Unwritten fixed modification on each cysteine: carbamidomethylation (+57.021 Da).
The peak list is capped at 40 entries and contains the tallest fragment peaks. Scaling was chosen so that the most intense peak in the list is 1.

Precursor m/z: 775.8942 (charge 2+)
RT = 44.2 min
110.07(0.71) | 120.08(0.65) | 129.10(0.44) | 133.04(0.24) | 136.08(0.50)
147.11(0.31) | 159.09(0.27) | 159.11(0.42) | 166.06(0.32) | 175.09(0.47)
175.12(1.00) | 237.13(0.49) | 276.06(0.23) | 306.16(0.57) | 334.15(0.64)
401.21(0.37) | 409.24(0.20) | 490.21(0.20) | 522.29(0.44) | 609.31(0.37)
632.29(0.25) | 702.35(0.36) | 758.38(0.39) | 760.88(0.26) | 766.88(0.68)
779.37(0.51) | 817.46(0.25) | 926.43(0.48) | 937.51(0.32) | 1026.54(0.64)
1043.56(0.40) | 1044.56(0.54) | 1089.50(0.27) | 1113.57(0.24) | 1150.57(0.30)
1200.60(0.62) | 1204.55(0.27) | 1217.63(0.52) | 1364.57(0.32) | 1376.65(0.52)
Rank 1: FWSSPELFRPER
Posterior probability: 99%
Molecular formula: C73H103N19O19
Mass error: +3.9 ppm
Matched intensity: 54%
Cleavages seen: 6 of 11
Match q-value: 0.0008
Precursor neutral mass: 1549.774 Da
Annotation:
120.08 imm F
159.09 imm W
175.12 y1
306.16 a2
334.15 b2
401.21 y3
409.24 y6 2+
490.21 b4-H2O
522.29 y8 2+
609.31 y10 2+
702.35 y11 2+
766.88 p-H2O 2+
817.46 y6
1026.54 y8-NH3
1043.56 y8
1113.57 y9-NH3
1150.57 b9
1200.60 y10-NH3
1217.63 y10
1376.65 b11

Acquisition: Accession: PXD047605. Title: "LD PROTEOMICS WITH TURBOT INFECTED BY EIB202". This one is from Scophthalmus maximus. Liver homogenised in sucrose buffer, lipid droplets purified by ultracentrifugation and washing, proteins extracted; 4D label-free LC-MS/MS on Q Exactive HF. Experimental condition: material: liver lipid droplets; time: 48 hours post-injection; treatment: PBS injection (control). Digestion protease: trypsin. Acquired on Q Exactive HF with HCD.